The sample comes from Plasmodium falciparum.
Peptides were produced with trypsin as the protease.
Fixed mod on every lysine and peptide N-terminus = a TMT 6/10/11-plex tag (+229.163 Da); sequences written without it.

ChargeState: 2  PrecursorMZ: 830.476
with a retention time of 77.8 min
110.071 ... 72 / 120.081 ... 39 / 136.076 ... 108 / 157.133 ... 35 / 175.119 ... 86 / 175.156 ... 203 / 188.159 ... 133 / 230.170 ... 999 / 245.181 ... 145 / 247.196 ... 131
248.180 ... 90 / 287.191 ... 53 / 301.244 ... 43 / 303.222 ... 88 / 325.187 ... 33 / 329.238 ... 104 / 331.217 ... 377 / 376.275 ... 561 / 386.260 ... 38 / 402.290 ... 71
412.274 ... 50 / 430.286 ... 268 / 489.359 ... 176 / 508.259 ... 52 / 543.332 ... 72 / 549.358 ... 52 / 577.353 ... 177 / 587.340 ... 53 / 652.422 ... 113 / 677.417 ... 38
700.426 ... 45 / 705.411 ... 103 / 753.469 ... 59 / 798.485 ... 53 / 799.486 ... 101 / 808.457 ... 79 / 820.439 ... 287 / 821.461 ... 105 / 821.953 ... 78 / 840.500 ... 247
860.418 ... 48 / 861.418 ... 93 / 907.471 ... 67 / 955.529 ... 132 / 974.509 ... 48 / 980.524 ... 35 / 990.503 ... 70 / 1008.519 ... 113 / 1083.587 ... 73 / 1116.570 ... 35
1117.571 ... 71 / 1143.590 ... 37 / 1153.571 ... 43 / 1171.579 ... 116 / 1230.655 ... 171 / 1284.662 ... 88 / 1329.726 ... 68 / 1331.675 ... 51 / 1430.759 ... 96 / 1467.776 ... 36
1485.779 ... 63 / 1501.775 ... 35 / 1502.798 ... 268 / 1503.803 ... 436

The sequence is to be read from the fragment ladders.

For the precursor at m/z 830.476 in charge state 2+, the neutral mass is 1658.937 Da.

The y ladder begins at 19.018 (water plus a proton) and is read from the C-terminus:
y1 376.275: +357.257 = K(+229.16)
y2 489.359: +113.084 = L/I
y3 652.422: +163.063 = Y
y4 753.469: +101.047 = T
y5 840.500: +87.031 = S
y6 955.529: +115.029 = D
y7 1083.587: +128.058 = Q
y8 1230.655: +147.068 = F
y9 1329.726: +99.071 = V
Step from the final y ion to the whole peptide (MH+): 330.22 = T with the terminal +229.16

b series read N-terminus first; origin at a proton (1.007):
b1 331.217: +330.210 = T with the terminal +229.16
b2 430.286: +99.069 = V
b3 577.353: +147.067 = F
b4 705.411: +128.058 = Q
b5 820.439: +115.028 = D
b6 907.471: +87.032 = S
b7 1008.519: +101.048 = T
b8 1171.579: +163.060 = Y
b9 1284.662: +113.083 = L/I
MH+ minus water minus the last b ion: 357.27 = K(+229.16)

The peptide that matches is TVFQDSTYIK, with a calculated mass of 1658.929 Da. The mass differences alone cannot distinguish L from I.

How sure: 99%
Peak assignments:
y1 +K	376.275
y2 +I	489.359
y3 +Y	652.422
y4 +T	753.469
y5 +S	840.500
y6 +D	955.529
y7 +Q	1083.587
y8 +F	1230.655
y9 +V	1329.726
b1 +T	331.217
b2 +V	430.286
b3 +F	577.353
b4 +Q	705.411
b5 +D	820.439
b6 +S	907.471
b7 +T	1008.519
b8 +Y	1171.579
b9 +I	1284.662
b2-H2O	412.274
b7-H2O	990.503
b8-H2O	1153.571
a1	303.222
a2	402.290
a3	549.358
a4	677.417
a7	980.524
a8	1143.590
parent-H2O(2+)	821.461
parent-NH3(2+)	821.953
immonium F	120.081
immonium Y	136.076
cleaved tag	230.170